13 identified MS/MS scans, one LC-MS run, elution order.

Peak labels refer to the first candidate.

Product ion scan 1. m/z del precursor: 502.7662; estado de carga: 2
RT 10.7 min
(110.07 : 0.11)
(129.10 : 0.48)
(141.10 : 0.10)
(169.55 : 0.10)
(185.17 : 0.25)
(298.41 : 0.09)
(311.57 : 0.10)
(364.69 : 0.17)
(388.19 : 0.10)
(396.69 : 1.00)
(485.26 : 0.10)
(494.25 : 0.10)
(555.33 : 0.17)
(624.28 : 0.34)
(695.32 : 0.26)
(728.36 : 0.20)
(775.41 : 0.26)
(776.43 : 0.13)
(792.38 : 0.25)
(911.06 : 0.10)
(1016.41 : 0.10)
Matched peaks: 396.69 y8++, 624.28 y6, 695.32 y7, 185.17 a2, 792.38 y8, 728.36 y8-CH4SO, 364.69 y8-CH4SO++, 494.25 p-NH3++
Best candidate: LVPAGTGM(+15.99)SR - 0.90
Order not shown by the fragments: L1-V2, G5-R10

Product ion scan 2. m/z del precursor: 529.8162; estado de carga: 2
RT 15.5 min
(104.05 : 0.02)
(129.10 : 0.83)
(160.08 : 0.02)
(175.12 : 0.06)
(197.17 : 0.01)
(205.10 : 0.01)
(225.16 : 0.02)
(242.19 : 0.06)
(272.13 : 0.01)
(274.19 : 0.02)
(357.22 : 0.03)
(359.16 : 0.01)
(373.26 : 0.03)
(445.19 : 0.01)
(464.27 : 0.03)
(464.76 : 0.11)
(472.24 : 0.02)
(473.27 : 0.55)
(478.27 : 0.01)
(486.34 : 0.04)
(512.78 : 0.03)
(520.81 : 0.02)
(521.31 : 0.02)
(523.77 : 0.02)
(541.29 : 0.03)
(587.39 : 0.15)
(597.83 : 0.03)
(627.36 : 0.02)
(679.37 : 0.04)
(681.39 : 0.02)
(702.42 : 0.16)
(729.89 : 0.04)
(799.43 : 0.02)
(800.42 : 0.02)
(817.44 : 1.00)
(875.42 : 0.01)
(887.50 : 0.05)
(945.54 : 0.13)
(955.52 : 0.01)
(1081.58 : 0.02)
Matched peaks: 817.44 y7, 473.27 y8++, 702.42 y6, 587.39 y5, 945.54 y8, 464.76 y8-NH3++, 175.12 y1, 242.19 b2, 486.34 y4, 464.27 y8-H2O++, 357.22 b3, 373.26 y3, 799.43 y7-H2O, 274.19 y2, 521.31 p-NH3++, 225.16 b2-NH3, 520.81 p-H2O++, 472.24 b4, 800.42 y7-NH3, 445.19 internal DDTL, 359.16 internal KDD
Best candidate: IKDDTLVVR - 0.99
Order not shown by the fragments: none

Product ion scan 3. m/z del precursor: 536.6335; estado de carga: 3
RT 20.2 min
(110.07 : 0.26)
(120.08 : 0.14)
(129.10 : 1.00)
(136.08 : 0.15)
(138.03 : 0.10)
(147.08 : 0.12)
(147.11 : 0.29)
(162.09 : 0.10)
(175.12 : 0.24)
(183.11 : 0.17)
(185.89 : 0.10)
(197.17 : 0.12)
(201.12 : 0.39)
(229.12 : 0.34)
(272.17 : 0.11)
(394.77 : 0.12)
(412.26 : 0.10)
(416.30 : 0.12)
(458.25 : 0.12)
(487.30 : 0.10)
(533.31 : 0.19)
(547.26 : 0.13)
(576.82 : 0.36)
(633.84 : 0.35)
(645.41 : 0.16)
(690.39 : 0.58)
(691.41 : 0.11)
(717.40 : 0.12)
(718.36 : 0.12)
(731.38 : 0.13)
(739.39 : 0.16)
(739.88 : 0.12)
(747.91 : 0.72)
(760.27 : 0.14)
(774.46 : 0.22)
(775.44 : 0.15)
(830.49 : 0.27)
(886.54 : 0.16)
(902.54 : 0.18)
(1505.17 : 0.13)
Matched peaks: 747.91 y12++, 690.39 y11++, 201.12 a2, 576.82 y9++, 633.84 y10++, 229.12 b2, 175.12 y1, 774.46 y6, 533.31 y8++, 902.54 y7, 739.39 y12-NH3++, 645.41 y5, 136.08 immonium Y, 416.30 y3, 717.40 b12++
Best candidate: LDLNSYKETQLKR - 0.99
Order not shown by the fragments: T9-Q10, L11-K12

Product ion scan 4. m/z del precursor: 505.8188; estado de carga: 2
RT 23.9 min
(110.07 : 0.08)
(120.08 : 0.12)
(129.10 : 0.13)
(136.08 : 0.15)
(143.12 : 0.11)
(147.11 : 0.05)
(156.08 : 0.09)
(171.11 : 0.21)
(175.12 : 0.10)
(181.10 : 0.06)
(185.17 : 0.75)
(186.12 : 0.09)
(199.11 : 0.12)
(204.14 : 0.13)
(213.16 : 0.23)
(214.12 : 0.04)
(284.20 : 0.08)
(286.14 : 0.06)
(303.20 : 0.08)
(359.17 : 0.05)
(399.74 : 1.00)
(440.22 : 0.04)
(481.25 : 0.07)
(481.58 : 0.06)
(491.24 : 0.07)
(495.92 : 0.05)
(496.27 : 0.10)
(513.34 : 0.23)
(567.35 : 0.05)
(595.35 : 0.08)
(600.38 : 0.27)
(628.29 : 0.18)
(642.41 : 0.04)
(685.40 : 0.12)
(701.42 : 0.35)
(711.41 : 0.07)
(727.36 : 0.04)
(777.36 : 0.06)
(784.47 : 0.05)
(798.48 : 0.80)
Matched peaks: 399.74 y8++, 798.48 y8, 185.17 a2, 701.42 y7, 600.38 y6, 213.16 b2, 513.34 y5, 171.11 internal PT-CO, 129.10 y1-H2O, 204.14 y2, 199.11 internal PT, 186.12 y2-H2O, 303.20 y3, 595.35 b6, 286.14 internal PTS, 181.10 internal PT-H2O, 147.11 y1, 567.35 a6
Best candidate: VLPTSPLVGK - 0.99
Order not shown by the fragments: V1-L2

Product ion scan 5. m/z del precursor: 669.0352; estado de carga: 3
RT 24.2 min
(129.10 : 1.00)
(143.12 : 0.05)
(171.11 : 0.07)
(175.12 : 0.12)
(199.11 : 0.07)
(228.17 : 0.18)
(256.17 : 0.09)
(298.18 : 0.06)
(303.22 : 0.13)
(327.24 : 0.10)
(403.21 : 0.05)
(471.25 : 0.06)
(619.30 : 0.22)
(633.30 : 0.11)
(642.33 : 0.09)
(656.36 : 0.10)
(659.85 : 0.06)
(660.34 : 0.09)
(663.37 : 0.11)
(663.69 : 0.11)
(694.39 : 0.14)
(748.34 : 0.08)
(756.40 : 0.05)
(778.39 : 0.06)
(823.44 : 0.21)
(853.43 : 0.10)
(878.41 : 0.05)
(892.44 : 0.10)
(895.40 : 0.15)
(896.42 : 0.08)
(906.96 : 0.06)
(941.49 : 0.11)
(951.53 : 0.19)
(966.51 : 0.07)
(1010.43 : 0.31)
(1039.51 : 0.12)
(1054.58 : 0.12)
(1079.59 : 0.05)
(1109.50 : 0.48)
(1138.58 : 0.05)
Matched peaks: 823.44 y6, 951.53 y7, 694.39 y5, 303.22 y2, 1054.58 b10, 175.12 y1, 941.49 b9, 663.37 p-NH3+++, 853.43 b8-NH3, 656.36 b12++, 471.25 b9++, 756.40 b7, 403.21 y6-H2O++
Best candidate: GRNVEVTNALKEYVEKR - 0.90
Order not shown by the fragments: G1-T7, N8-A9, Y13-E15
Probable co-eluting peptide: VKVDFDTEMPR [z=2] - 228.17 b2, 327.24 b3, 633.30 y5, 748.34 y6, 895.40 y7, 1010.43 y8, 1109.50 y9

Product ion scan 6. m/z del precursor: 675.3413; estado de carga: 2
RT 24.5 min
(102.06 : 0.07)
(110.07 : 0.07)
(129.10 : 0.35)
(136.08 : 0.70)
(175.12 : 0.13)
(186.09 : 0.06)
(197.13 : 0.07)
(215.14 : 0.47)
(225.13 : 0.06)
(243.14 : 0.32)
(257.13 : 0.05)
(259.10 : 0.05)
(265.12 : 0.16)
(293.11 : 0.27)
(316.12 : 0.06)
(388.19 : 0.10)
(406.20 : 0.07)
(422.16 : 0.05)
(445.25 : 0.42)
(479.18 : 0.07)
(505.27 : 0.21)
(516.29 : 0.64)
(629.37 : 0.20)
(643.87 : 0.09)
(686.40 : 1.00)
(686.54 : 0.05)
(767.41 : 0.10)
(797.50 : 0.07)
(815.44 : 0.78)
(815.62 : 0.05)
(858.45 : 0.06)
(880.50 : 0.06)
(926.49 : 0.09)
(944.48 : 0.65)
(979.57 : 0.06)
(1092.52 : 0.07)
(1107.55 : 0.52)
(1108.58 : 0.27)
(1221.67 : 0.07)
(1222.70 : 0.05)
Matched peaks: 686.40 y8, 815.44 y9, 136.08 immonium Y, 944.48 y10, 516.29 y6, 1107.55 y11, 215.14 a2, 445.25 y5, 243.14 b2, 293.11 internal YE, 629.37 y7, 265.12 internal YE-CO, 175.12 y1, 388.19 b3-H2O, 926.49 y10-H2O, 406.20 b3, 479.18 internal YEEG, 102.06 a1, 225.13 b2-H2O, 186.09 internal AGG, 316.12 internal EEG, 422.16 internal YEE, 259.10 internal EE
Best candidate: ELYEEGLAGGGVR - 0.99
Order not shown by the fragments: E1-L2, G9-V12

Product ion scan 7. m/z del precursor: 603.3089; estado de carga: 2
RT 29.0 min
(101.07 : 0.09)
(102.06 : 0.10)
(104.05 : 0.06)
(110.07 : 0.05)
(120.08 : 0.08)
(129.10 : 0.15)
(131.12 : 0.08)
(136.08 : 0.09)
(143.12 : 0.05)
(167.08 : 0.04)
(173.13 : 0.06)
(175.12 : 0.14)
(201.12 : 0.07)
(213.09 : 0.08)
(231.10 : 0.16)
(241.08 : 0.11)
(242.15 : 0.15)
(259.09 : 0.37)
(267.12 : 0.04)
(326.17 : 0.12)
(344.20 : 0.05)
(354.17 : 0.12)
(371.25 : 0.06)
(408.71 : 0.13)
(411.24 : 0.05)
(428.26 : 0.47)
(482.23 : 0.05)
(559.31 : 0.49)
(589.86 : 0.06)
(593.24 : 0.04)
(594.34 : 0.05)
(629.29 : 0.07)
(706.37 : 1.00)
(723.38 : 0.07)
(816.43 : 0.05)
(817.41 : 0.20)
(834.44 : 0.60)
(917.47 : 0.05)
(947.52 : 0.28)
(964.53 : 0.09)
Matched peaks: 706.37 y6, 834.44 y7, 559.31 y5, 428.26 y4, 259.09 b2, 947.52 y8, 817.41 y7-NH3, 231.10 a2, 242.15 internal IQ, 175.12 y1, 354.17 b3-H2O, 241.08 b2-H2O, 102.06 a1, 101.07 immonium Q, 120.08 immonium F, 629.29 b5-H2O, 371.25 y3, 104.05 immonium M, 411.24 y4-NH3, 482.23 b4-H2O
Best candidate: EEIQFMGPVR - 0.99
Order not shown by the fragments: P8-V9

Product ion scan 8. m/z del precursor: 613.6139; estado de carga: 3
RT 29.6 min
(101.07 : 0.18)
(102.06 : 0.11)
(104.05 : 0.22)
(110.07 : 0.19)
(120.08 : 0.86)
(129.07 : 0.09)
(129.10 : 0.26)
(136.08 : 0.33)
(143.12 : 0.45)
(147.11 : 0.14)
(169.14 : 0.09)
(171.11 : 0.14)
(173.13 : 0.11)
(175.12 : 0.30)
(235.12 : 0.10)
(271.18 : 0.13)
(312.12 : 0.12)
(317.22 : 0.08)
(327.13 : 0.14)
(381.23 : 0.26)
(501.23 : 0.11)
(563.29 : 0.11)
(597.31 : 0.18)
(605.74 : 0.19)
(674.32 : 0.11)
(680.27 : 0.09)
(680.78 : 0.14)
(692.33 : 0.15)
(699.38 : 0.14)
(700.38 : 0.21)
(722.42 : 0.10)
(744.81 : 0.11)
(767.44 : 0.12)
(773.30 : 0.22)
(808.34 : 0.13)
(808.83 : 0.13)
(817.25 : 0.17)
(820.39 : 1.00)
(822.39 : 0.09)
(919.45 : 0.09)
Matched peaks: 820.39 y8, 120.08 immonium F, 143.12 internal VA-CO, 129.10 y1-H2O, 773.30 b8, 104.05 immonium M, 101.07 internal AG-CO, 692.33 y6, 147.11 y1, 171.11 internal VA, 312.12 b3-H2O, 563.29 y5, 674.32 y6-H2O, 102.06 a1, 129.07 internal AG, 919.45 y9, 317.22 y3
Best candidate: EAEEAGADFVGAEDMVAK - 0.90
Order not shown by the fragments: E1-D8, G11-A12, D14-M15, V16-A17

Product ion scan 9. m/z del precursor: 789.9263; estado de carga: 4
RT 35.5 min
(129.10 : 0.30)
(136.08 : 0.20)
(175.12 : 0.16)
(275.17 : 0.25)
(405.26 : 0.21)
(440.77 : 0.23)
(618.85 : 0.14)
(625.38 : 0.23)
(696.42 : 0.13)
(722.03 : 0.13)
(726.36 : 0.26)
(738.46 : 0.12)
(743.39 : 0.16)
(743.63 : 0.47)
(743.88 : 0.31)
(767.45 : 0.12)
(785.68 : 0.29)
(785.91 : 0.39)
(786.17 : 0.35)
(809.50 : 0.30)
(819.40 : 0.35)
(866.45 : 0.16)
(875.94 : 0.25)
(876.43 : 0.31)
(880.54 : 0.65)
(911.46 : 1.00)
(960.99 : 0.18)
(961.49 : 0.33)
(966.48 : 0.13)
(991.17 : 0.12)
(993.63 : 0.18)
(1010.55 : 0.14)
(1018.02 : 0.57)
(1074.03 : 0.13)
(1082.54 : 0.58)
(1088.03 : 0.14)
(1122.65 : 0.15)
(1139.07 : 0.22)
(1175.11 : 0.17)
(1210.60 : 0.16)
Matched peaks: 911.46 y15++, 880.54 b9, 1082.54 y18++, 1018.02 y17++, 819.40 y13++, 961.49 y16++ iso1, 876.43 y14++ iso1, 809.50 b8, 785.68 p-NH3++++, 726.36 y12++, 875.94 y14++, 440.77 b9++, 625.38 b6, 1139.07 y19++, 405.26 b8++, 993.63 b10, 960.99 y16++, 175.12 y1, 722.03 y18+++, 1074.03 y18-NH3++, 738.46 b7
Best candidate: ILRGNALAALENVALWHERDISHSSVER - 0.90
Order not shown by the fragments: I1-A6, H17-E27

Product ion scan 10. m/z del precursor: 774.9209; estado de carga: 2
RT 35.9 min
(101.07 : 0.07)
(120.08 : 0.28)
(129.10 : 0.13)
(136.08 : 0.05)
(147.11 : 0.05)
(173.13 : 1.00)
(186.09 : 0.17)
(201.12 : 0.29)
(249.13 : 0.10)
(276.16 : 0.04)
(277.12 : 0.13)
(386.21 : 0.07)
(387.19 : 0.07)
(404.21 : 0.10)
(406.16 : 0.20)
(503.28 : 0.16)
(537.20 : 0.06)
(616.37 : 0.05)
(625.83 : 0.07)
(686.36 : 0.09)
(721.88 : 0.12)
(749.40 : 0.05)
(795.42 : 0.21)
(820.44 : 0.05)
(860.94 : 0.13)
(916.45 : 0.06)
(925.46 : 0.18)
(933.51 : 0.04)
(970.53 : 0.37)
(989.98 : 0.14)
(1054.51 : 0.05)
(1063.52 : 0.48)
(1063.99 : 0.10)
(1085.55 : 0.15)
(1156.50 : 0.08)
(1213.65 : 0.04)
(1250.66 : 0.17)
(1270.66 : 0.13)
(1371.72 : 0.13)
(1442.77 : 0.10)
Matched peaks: 120.08 immonium F, 1250.66 y12, 186.09 b2, 1270.66 b13-NH3, 625.83 y12++, 101.07 immonium Q, 820.44 y8, 749.40 y7, 136.08 immonium Y, 933.51 y9
Best candidate: GQIPGYLAFVSGPSR - 0.90
Order not shown by the fragments: G1-Q2, P4-Y6, F9-R15

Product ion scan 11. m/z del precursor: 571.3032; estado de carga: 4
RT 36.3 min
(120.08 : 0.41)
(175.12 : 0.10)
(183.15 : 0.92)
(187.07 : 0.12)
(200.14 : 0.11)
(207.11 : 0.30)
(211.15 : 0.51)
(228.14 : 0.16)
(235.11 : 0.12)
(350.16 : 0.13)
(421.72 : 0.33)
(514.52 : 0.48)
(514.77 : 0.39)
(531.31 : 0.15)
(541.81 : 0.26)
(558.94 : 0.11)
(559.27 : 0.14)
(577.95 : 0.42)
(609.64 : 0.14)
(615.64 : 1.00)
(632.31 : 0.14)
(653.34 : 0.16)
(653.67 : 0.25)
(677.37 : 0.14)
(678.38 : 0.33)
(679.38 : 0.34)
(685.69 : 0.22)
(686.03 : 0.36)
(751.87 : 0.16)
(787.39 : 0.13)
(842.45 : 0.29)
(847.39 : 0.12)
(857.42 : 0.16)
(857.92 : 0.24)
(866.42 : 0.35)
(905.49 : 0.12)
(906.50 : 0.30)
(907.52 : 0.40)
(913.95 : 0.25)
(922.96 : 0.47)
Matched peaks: 615.64 y16+++, 922.96 y16++, 577.95 y15+++, 866.42 y15++, 913.95 y16-H2O++, 857.92 y15-NH3++, 751.87 y12++, 857.42 y15-H2O++, 787.39 y13++, 558.94 y14+++, 175.12 y1
Best candidate: AGIPVLGTAVEDIDRAEDRER - 0.90
Order not shown by the fragments: A1-V5, V10-E20

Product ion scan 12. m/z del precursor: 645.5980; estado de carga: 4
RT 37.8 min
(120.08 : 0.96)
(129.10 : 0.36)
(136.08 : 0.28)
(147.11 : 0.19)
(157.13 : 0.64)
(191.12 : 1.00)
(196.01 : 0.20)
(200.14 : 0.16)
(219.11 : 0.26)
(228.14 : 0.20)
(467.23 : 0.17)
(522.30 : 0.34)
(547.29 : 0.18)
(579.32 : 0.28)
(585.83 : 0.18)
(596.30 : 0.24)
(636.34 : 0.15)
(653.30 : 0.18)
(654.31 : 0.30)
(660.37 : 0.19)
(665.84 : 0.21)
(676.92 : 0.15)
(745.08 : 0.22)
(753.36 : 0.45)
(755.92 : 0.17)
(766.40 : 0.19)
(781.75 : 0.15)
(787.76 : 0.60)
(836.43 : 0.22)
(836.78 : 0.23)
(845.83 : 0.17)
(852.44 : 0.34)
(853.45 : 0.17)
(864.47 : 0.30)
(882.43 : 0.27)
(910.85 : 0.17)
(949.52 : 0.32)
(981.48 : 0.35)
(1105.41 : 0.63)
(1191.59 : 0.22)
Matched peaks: 191.12 a2, 120.08 immonium F, 787.76 y20+++, 753.36 y6, 129.10 y1-H2O, 981.48 y8, 852.44 y7, 864.47 b15++, 219.11 b2, 596.30 y10++, 836.78 y21+++, 147.11 y1
Best candidate: AFEIIREKTGKDPLEVFEQAMK - 0.90
Order not shown by the fragments: E3-D12, P13-L14, F17-M21

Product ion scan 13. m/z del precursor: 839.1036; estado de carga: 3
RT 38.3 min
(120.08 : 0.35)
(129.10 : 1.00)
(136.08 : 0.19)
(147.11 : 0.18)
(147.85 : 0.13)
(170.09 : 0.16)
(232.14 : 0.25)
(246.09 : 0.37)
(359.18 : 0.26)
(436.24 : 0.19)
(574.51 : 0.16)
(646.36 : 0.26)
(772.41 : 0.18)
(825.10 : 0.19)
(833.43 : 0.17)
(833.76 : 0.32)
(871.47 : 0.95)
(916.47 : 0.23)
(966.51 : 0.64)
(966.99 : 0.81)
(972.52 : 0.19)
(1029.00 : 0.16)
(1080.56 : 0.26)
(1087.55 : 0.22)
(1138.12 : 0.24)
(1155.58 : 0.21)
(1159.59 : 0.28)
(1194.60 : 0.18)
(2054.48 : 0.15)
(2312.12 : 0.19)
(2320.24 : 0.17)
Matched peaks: 871.47 y8, 833.76 p-NH3+++ iso1, 646.36 y6, 232.14 y2, 916.47 b8, 1087.55 y10, 972.52 y9, 436.24 y8++, 772.41 b14++, 833.43 p-NH3+++
Best candidate: KTDESELLKALEADTPQSVLDGR - 0.90
Order not shown by the fragments: K1-L8, K9-A13, P16-Q17, S18-D21, G22-R23

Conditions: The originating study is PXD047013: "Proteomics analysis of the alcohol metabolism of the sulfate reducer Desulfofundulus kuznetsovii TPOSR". This sample is of Desulfofundulus sp. TPOSR origin. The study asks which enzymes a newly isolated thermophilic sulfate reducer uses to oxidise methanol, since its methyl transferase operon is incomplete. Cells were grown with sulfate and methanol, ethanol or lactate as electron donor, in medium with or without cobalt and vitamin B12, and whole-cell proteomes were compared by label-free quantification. The sample: strain: TPOSR (DSM 110707); genome: GCF_011393055.1; material: cells; treatment: lactate (20 mM) as electron donor; time: mid-exponential phase. Peptides were produced with trypsin as the protease. For these measurements the instrument was Orbitrap Exploris 480 and fragmentation was done by HCD.